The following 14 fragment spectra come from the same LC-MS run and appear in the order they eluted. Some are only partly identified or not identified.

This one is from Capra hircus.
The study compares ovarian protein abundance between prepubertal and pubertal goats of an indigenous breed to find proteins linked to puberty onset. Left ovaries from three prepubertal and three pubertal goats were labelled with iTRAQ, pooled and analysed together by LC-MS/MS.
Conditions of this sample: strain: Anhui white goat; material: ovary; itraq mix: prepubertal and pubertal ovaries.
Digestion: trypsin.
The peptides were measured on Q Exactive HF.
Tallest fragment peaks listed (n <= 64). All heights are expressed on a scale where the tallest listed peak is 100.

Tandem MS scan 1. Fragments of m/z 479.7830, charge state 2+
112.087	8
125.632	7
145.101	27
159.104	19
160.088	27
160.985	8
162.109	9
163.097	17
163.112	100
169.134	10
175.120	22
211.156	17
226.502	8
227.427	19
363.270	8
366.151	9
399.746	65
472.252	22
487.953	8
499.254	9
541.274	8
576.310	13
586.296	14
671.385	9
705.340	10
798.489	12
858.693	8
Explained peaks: no assignments
Interpretation: no confident match
Precursor neutral mass: 957.551 Da

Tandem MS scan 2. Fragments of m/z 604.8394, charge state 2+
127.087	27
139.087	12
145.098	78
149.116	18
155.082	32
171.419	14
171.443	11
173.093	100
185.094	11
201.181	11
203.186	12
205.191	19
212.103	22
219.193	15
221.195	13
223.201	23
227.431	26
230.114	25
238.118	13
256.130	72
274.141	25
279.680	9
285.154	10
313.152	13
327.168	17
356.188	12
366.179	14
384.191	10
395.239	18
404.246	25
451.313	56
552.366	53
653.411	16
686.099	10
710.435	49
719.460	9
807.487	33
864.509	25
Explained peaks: no assignments
Interpretation: no peptide assigned
Precursor neutral mass: 1207.664 Da

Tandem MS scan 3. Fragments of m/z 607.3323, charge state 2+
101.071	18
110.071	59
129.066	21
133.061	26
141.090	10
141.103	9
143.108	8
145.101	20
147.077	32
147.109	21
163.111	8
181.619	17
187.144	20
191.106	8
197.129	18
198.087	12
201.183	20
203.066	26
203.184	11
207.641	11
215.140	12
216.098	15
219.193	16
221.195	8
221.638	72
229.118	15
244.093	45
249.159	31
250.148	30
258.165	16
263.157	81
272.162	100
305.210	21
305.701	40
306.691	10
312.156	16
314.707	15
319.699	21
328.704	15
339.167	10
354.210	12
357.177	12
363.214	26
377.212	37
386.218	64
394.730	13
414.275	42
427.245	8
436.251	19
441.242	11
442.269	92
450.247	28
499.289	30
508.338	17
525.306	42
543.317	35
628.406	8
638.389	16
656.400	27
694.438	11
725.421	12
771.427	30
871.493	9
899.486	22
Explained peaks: no assignments
Interpretation: unassigned
Precursor neutral mass: 1212.650 Da

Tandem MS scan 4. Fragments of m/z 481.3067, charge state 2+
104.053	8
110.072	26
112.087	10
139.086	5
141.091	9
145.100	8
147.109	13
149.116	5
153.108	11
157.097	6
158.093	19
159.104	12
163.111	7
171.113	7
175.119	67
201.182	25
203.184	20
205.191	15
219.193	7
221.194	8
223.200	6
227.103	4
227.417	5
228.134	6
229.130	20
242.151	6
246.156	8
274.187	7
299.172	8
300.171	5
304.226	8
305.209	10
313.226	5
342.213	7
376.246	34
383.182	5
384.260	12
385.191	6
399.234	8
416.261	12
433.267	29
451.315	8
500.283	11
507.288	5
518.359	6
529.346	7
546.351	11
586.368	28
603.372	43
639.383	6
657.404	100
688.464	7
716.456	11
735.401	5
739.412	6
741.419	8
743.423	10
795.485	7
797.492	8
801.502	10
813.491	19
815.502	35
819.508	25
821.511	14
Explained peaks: y1 = 175.119; y2 = 246.156; y4 = 416.261; y5 = 529.346; y6 = 586.368; b1 = 376.246; b2 = 433.267; b3 = 546.351; b4 = 603.372; b5 = 716.456; y1-NH3 = 158.093; y2-NH3 = 229.130; y3-NH3 = 342.213; y4-NH3 = 399.234; a3 = 518.359; a5 = 688.464; internal-GLG = 228.134; imm. R-NH3 = 112.087; cleaved tag = 305.209
Interpretation: (+304.21)-AGLGLAR 80% / another sequence or form 20%
Precursor neutral mass: 960.599 Da

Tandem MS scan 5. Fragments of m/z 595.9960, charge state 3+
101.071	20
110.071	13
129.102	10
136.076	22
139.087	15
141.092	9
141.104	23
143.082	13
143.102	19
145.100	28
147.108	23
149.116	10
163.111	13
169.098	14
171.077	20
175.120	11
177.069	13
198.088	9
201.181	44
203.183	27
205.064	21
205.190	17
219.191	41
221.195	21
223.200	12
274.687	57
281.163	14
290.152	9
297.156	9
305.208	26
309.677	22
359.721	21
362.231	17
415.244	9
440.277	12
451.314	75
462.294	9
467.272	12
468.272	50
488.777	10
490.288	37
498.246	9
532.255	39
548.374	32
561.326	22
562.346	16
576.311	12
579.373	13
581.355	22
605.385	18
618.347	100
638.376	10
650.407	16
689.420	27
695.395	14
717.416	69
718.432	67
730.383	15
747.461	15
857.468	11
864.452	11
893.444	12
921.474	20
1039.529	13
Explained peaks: y1 = 451.314; y2 = 579.373; y3 = 650.407; y4 = 747.461; b1 = 468.272; b2 = 581.355; b3 = 638.376; b4 = 695.395; b7 = 1039.529; y2-NH3 = 562.346; a1 = 440.277; imm. Q = 101.071; imm. Y = 136.076; cleaved tag = 305.208
Interpretation: (+304.21)-YLGGTQDPAQK(+304.21) 90%
Precursor neutral mass: 1784.966 Da | Stretches of unproven order: T5-D7

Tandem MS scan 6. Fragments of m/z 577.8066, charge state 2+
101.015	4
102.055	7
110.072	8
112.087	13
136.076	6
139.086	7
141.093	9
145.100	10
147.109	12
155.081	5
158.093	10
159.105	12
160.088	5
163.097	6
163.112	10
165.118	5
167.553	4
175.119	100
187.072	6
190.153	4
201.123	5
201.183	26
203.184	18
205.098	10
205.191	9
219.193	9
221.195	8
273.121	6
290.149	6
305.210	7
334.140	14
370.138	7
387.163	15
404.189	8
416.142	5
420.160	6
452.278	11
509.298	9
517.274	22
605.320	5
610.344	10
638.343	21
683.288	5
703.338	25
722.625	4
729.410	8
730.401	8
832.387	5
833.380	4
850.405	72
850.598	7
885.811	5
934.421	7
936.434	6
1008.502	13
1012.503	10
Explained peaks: y1 = 175.119; y2 = 290.149; y3 = 404.189; y4 = 517.274; y6 = 703.338; b1 = 452.278; b2 = 509.298; b3 = 638.343; y1-NH3 = 158.093; y2-NH3 = 273.121; y3-NH3 = 387.163; a3 = 610.344; imm. E = 102.055; imm. R-NH3 = 112.087; cleaved tag = 305.210
Interpretation: (+304.21)-FGEINDR 90%
Precursor neutral mass: 1153.599 Da | Stretches of unproven order: none

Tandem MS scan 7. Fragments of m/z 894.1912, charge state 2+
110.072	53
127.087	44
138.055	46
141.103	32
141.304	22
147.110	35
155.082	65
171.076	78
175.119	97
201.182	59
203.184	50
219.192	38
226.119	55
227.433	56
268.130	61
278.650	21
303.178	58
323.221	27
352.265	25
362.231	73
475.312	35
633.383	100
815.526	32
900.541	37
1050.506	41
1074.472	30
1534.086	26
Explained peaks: no assignments
Interpretation: unidentified
Precursor neutral mass: 1786.368 Da

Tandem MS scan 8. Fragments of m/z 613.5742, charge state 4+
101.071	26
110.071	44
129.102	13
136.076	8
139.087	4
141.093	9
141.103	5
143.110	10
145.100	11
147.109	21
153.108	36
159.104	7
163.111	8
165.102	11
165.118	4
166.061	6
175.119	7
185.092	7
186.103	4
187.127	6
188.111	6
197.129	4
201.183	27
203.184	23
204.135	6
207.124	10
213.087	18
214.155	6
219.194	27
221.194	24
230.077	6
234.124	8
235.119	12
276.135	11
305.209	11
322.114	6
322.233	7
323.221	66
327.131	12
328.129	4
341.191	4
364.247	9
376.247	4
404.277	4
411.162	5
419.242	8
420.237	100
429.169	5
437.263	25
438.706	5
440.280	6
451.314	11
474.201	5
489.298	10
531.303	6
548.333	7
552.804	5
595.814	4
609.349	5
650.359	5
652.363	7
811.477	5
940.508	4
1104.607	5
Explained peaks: no assignments
Interpretation: none found
Precursor neutral mass: 2450.268 Da

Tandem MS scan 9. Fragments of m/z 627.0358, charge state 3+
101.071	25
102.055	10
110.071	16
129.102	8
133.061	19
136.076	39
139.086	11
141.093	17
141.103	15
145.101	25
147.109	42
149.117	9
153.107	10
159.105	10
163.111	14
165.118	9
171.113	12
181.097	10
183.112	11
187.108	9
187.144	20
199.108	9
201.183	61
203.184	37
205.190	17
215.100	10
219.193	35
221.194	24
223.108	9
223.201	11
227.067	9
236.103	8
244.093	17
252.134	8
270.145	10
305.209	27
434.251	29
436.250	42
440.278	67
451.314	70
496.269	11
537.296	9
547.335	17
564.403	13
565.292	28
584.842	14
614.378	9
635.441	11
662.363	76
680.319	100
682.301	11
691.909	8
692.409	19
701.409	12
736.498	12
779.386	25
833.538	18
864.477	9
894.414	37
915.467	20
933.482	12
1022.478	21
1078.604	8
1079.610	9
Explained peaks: y1 = 451.314; y2 = 564.403; y3 = 635.441; y4 = 736.498; y5 = 833.538; b1 = 434.251; b2 = 547.335; b3 = 662.363; b6 = 933.482; b6-H2O = 915.467; internal-PTA-H2O = 252.134; internal-PTA = 270.145; imm. E = 102.055
Interpretation: (+304.21)-EIDPSSIPTAIK(+304.21) 99%
Precursor neutral mass: 1878.086 Da | Stretches of unproven order: P4-S6

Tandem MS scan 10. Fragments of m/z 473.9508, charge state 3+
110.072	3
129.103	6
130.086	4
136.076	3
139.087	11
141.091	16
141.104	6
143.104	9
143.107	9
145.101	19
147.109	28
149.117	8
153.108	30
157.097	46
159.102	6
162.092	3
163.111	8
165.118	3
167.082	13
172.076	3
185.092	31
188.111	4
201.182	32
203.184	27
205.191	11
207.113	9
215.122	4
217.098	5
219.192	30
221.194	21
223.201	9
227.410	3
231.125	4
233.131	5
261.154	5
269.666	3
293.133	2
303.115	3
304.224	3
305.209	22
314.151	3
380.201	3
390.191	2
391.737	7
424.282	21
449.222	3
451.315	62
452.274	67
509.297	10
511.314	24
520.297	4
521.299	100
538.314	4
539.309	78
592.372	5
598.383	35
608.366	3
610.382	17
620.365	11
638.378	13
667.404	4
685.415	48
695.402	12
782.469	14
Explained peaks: y1 = 451.315; y2 = 598.383; y3 = 685.415; y4 = 782.469; y4^2 = 391.737; b1 = 452.274; b2 = 539.309; b3 = 638.378; y3-H2O = 667.404; b2-H2O = 521.299; b3-H2O = 620.365; a1 = 424.282; a2 = 511.314; a3 = 610.382; internal-PS-CO = 157.097; internal-PS-H2O = 167.082; internal-PS = 185.092; cleaved tag = 305.209
Interpretation: (+304.21)-FSVPSFK(+304.21) 95%
Precursor neutral mass: 1418.831 Da | Stretches of unproven order: none

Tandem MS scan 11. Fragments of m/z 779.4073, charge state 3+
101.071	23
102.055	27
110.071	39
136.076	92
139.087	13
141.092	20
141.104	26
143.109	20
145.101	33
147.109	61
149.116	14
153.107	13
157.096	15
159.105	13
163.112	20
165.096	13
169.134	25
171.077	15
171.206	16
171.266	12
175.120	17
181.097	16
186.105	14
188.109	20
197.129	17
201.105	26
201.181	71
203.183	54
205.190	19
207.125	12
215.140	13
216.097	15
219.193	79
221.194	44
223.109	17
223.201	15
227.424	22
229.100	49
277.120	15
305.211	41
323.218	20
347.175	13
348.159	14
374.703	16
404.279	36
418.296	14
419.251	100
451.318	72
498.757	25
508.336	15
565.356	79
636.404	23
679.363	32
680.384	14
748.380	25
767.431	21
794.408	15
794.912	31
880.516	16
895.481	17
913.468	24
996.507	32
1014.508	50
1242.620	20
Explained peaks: y1 = 451.318; y2 = 508.336; y3 = 565.356; y4 = 636.404; b1 = 419.251; b3 = 679.363; b5 = 913.468; b6 = 1014.508; b8 = 1242.620; b4-H2O = 748.380; b6-H2O = 996.507; internal-SAG = 216.097; imm. E = 102.055; imm. Y = 136.076; cleaved tag = 305.211
Interpretation: (+304.21)-NPYSFTPMLEESAGGK(+304.21) 90%
Species: Capra hircus | Precursor neutral mass: 2335.200 Da | Stretches of unproven order: P2-Y3, S4-F5, P7-M8, L9-S12

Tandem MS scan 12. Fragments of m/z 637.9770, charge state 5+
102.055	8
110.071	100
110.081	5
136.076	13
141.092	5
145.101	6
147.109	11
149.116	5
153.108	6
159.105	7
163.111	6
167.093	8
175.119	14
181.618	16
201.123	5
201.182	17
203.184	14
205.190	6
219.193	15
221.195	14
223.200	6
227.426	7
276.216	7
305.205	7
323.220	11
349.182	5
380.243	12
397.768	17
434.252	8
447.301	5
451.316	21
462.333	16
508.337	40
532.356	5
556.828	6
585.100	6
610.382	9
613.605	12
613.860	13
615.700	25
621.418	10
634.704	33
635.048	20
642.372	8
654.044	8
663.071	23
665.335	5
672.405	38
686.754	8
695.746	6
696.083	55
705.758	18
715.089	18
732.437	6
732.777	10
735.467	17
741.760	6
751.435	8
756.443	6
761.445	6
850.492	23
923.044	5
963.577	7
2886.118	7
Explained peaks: no assignments
Interpretation: no peptide assigned
Precursor neutral mass: 3184.849 Da

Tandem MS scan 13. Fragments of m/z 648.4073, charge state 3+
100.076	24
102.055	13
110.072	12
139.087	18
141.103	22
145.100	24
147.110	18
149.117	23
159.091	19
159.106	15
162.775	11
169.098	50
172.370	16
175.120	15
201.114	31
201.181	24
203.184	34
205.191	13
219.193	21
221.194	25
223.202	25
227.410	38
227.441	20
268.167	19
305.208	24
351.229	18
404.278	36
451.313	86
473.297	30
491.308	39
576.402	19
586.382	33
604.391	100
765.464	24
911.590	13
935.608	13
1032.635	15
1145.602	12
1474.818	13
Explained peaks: y1 = 451.313; y4 = 765.464; y7 = 1032.635; b1 = 404.278; b2 = 491.308; b3 = 604.391; b2-H2O = 473.297; b3-H2O = 586.382; a3 = 576.402; cleaved tag = 305.208
Interpretation: (+304.21)-VSLPPIPAVSNIK(+304.21) 90%
Precursor neutral mass: 1942.200 Da | Stretches of unproven order: P4-I6, P7-V9, S10-I12

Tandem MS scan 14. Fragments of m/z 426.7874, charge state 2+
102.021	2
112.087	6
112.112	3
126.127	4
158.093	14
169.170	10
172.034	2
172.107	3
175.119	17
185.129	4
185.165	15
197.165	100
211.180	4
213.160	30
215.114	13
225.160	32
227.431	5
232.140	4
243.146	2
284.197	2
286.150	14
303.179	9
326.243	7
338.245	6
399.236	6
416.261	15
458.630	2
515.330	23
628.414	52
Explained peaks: no assignments
Interpretation: no reliable match
Precursor neutral mass: 851.560 Da